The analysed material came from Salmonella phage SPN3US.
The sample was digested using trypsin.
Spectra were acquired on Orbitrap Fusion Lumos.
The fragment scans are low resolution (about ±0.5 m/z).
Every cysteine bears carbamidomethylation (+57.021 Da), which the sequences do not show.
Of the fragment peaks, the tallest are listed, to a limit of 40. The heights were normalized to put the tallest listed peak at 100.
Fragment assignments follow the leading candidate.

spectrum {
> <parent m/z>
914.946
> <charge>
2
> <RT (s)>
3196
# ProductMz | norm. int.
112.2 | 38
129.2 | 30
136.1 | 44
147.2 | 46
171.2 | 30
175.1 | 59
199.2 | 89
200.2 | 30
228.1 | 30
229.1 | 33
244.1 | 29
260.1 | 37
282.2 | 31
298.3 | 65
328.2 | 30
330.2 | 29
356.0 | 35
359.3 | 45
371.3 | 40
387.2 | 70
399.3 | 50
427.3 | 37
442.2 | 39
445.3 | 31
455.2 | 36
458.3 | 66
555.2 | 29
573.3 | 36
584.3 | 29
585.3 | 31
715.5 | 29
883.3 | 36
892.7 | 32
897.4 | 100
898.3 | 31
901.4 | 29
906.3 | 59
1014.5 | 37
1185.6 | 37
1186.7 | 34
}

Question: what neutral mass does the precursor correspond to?
The neutral mass is 1827.877 Da, from (m/z − 1.00728) × 2.

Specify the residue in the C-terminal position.
That is arginine (R).

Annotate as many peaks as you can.
175.1  y1 +R
387.2  y3 +PD
458.3  y4 +A
573.3  y5 +D
901.4  y8 +EQA
1014.5  y9 +I
1185.6  y11 +GN
199.2  b2 +VV
298.3  b3 +V
555.2  y5-H2O
584.3  y11-H2O(2+)
171.2  a2
906.3  precursor-H2O(2+)
1186.7  y11 isotope

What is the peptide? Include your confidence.
VVVMSQGNIEQADAPDR (0.99)

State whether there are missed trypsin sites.
No missed cleavages.